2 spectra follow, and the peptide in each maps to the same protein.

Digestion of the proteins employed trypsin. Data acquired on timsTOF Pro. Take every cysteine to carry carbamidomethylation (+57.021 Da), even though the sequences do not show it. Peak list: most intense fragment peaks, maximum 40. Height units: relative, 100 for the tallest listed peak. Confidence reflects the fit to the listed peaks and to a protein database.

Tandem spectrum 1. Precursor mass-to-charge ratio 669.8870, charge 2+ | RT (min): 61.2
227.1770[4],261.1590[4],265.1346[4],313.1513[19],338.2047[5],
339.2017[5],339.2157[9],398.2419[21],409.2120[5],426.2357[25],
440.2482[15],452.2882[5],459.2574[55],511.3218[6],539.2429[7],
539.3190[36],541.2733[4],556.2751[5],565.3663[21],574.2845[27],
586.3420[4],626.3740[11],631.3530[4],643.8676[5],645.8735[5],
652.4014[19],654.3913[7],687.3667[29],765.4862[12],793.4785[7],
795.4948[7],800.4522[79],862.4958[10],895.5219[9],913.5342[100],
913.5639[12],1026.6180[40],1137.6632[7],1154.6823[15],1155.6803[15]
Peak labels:
261.1590 y2 +NK
459.2574 y4 +PT
574.2845 y5 +D
687.3667 y6 +L
800.4522 y7 +I
913.5342 y8 +I
1026.6180 y9 +I
1154.6823 y10 +Q
626.3740 y11²⁺ +P
313.1513 b3 +SPQ
426.2357 b4 +I
539.3190 b5 +I
652.4014 b6 +I
765.4862 b7 +L
556.2751 y5-H2O
895.5219 y8-H2O
1137.6632 y10-NH3
409.2120 b4-NH3
862.4958 b8-H2O
398.2419 a4
511.3218 a5
227.1770 int II
339.2017 int PQI
452.2882 int PQII
1155.6803 y10 iso1
Candidates:
1. SPQIIILDPTNK: 99%

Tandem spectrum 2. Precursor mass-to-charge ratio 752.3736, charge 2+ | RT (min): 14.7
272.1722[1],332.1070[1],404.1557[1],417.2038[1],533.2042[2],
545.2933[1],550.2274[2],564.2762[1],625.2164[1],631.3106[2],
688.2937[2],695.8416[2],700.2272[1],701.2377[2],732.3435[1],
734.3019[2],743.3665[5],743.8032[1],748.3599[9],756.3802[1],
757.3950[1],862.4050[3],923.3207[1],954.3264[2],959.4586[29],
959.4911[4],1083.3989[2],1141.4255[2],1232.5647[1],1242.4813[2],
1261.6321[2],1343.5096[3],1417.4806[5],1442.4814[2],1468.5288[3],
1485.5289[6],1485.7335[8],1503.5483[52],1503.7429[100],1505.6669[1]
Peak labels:
272.1722 y2 +PR
564.2762 y4 +YE
748.3599 y6 +PS
862.4050 y7 +N
959.4586 y8 +P
1261.6321 y11 +SSK
631.3106 y11²⁺
695.8416 y12²⁺ +E
417.2038 b4
545.2933 b5 +K
756.3802 b7 +PN
1232.5647 b11
743.3665 parent-H2O²⁺
1503.7429 parent
688.2937 int PNPSYE
Candidates:
1. LESSKPNPSYEPR: 99%

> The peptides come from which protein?
Uncharacterized protein (LOC116042790, A0A8C9WZR1, Sander lucioperca).